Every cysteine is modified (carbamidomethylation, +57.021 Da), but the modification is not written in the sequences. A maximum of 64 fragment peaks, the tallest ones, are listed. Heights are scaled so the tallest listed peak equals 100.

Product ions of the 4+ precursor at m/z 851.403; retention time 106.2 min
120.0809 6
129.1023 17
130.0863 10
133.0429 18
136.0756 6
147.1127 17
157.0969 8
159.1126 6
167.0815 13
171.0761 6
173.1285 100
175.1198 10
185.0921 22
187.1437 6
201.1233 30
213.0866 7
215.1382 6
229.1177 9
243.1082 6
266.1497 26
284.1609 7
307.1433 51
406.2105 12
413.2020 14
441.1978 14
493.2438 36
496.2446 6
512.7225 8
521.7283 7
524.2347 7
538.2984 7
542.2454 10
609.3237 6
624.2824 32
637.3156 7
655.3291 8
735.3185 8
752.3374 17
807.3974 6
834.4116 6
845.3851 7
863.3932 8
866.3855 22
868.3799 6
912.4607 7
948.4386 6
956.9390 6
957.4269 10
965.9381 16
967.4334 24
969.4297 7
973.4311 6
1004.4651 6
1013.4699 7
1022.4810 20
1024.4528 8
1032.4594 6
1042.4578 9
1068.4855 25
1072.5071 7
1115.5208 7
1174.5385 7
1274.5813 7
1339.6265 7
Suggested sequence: (+27.99)-SLPSVETLGCTSVICSDKTGTLTTNQMSVCK
Probability: 0.45
Close rivals: SLPS(+27.99)VETLGCTSVICSDKTGTLTTNQMSVCK, 0.30; S(+27.99)LPSVETLGCTSVICSDKTGTLTTNQMSVCK, 0.10
Peak labels (first sequence): 147.1127 [y1 +K] | 307.1433 [y2 +C] | 406.2105 [y3 +V] | 493.2438 [y4 +S] | 624.2824 [y5 +M] | 752.3374 [y6 +Q] | 866.3855 [y7 +N] | 967.4334 [y8 +T] | 1068.4855 [y9 +T] | 1339.6265 [y12 +GTL] | 965.9381 [y17++] | 1022.4810 [y18++ +I] | 1115.5208 [y20++ +SV] | 1274.5813 [y23++ +GCT] | 229.1177 [b2 +(+27.99)-SL] | 413.2020 [b4 +PS] | 912.4607 [b9] | 1072.5071 [b10 +C] | 129.1023 [y1-H2O] | 130.0863 [y1-NH3] | 735.3185 [y6-NH3] | 956.9390 [y17-H2O++] | 957.4269 [y17-NH3++] | 1013.4699 [y18-H2O++] | 201.1233 [a2] | 157.0969 [int PS-CO] | 167.0815 [int PS-H2O] | 185.0921 [int PS] | 187.1437 [int TL-CO] | 215.1382 [int TL] | 243.1082 [int NQ] | 266.1497 [int PSV-H2O] | 284.1609 [int PSV] | 133.0429 [imm C(cam)]

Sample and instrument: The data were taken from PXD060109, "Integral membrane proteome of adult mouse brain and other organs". Derived from Mus musculus. Conditions of this sample: genotype: wild type; material: skeletal muscle; extract: integral membrane fraction (carbonate-extracted); time: adult. Proteolysis was carried out with trypsin.